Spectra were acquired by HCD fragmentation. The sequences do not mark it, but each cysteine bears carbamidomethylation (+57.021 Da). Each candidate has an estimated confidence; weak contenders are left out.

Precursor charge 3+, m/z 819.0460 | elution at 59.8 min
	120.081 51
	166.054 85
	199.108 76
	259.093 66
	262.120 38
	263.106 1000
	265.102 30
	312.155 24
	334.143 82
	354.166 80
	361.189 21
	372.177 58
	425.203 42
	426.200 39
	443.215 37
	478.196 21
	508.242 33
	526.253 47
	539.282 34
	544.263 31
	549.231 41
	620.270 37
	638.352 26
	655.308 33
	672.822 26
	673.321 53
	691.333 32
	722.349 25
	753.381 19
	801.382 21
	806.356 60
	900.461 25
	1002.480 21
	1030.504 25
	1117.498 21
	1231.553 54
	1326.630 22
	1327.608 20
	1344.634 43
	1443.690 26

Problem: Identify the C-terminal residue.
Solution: Methionine, written M.

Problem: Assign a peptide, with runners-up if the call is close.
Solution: EELATFDPVDNIVFNMAAGSAPM[Oxidation], confident

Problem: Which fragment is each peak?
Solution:
166.054 y1
263.106 y2
334.143 y3
478.196 y5
549.231 y6
620.270 y7
259.093 b2
372.177 b3
443.215 b4
544.263 b5
691.333 b6
806.356 b7
1002.480 b9
1117.498 b10
1231.553 b11
1344.634 b12
1443.690 b13
199.108 y2-CH4SO
354.166 b3-H2O
425.203 b4-H2O
526.253 b5-H2O
673.321 b6-H2O
1326.630 b12-H2O
1327.608 b12-NH3
262.120 FN internal
312.155 DPV internal
361.189 VFN internal
426.200 PVDN internal
539.282 PVDNI internal
638.352 PVDNIV internal
120.081 Imm-F

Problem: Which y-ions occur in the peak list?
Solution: y1, y2, y3, y5, y6 and y7.